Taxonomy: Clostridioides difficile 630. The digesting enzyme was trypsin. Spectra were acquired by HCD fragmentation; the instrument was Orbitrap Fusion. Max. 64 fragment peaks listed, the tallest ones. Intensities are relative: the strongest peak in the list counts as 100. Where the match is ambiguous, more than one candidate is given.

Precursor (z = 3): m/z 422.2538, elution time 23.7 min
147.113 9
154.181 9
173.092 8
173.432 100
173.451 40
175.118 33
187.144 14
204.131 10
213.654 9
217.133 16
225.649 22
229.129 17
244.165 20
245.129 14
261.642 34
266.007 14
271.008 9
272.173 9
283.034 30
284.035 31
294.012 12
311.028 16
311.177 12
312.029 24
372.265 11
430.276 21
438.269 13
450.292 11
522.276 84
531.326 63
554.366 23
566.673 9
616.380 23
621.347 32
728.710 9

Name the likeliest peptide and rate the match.
  LRHDVLTAIAR (prob. 99%)

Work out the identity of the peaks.
175.118: y_1 | 204.131: b_3^2 | 229.129: y_2-NH3 | 261.642: b_4^2 | 311.177: b_5^2 | 430.276: y_4 | 522.276: b_4 | 531.326: y_5 | 621.347: b_5

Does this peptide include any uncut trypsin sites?
1, located after R2.

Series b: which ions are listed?
b3, b4 and b5.